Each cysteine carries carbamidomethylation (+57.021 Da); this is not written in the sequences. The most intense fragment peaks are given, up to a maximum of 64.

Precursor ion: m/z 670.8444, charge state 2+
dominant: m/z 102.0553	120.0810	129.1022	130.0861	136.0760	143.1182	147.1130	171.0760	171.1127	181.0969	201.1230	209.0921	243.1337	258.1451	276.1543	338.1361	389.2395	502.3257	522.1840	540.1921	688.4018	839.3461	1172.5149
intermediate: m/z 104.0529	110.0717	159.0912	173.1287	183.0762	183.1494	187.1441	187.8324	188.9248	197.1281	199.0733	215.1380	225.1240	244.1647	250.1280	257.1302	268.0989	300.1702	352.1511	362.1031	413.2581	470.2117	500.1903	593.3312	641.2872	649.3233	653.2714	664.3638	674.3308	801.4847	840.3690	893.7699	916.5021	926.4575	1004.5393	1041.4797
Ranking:
* (pyro)-QPESDLWLIEK (0.99)
Elemental formula: C62H93N13O20; Explained intensity: 62%; From protein: UPF0462 protein C4orf33 (C4orf33, Q8N1A6); Observed mass: 1339.674 Da
Annotation: y1 at 147.1130 | y2 at 276.1543 | y3 at 389.2395 | y4 at 502.3257 | y5 at 688.4018 | y6 at 801.4847 | y7 at 916.5021 | b2 at 209.0921 | b3 at 338.1361 | b5 at 540.1921 | b6 at 653.2714 | b7 at 839.3461 | y1-H2O at 129.1022 | y1-NH3 at 130.0861 | y2-H2O at 258.1451 | b5-H2O at 522.1840 | a2 at 181.0969 | int. IE-CO at 215.1380 | int. IE-H2O at 225.1240 | int. IE at 243.1337 | int. LW at 300.1702 | Imm-E at 102.0553 | Imm-W at 159.0912

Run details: Sample organism: Homo sapiens. Experimental condition: material: colorectal tissue, microdissected cells (FFPE); clinical group: normal mucosa. The proteins underwent trypsin digestion. Fragment ions were generated by HCD.